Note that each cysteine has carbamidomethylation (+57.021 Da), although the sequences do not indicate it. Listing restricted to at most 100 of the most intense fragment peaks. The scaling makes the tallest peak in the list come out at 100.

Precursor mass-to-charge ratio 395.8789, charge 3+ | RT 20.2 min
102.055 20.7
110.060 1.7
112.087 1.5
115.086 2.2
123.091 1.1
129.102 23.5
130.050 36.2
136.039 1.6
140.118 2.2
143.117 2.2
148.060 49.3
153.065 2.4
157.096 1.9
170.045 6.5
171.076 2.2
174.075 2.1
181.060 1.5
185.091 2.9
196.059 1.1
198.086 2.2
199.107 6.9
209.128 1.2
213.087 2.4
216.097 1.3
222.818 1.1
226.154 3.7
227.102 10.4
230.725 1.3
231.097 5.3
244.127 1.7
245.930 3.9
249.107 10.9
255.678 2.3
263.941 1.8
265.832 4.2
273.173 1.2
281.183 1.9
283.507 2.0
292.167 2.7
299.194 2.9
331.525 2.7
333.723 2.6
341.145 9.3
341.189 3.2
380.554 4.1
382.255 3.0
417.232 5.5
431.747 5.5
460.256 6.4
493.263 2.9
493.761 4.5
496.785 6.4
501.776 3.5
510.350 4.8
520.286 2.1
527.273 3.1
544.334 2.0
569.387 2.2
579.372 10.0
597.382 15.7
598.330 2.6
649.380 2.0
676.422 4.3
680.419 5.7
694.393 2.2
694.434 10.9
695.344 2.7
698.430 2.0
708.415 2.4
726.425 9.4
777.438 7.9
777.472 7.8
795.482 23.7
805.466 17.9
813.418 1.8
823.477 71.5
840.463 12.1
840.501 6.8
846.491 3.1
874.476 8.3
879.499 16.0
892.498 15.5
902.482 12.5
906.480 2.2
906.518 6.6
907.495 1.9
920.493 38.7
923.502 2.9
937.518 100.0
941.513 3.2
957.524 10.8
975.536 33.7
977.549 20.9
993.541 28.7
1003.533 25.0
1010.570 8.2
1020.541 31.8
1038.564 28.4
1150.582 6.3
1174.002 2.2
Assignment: PKRKSPENTE
How sure: firm
Theoretical neutral mass: 1184.6149 Da | Error: -0.1 ppm | Intensity explained: 55% | Backbone bonds with an ion: 8 of 9 | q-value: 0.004 | Protein: High mobility group nucleosome-binding domain-containing protein 3 (HMGN3, Q15651) | Protein positions: 2-11 | Measured neutral mass: 1184.615 Da | Residues whose order the peaks leave open: P1-K2
Assigned peaks: 148.060 y1 | 249.107 y2 | 226.154 b2 | 382.255 b3 | 510.350 b4 | 255.678 b4 2+ | 597.382 b5 | 299.194 b5 2+ | 694.434 b6 | 823.477 b7 | 937.518 b8 | 1038.564 b9 | 130.050 y1-H2O | 231.097 y2-H2O | 209.128 b2-NH3 | 579.372 b5-H2O | 676.422 b6-H2O | 805.466 b7-H2O | 920.493 b8-NH3 | 460.256 b8-H2O 2+ | 569.387 a5 | 795.482 a7 | 1010.570 a9 | 157.096 int(SP-CO) | 185.091 int(SP) | 198.086 int(NT-H2O) | 199.107 int(PE-CO) | 216.097 int(NT) | 227.102 int(PE) | 341.145 int(PEN) | 102.055 imm(E) | 112.087 imm(R-NH3)

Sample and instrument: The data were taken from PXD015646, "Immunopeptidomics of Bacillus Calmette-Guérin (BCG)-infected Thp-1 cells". Was there a digestion step? No, the peptides were measured without protease treatment. MS/MS acquired on Orbitrap Fusion Lumos.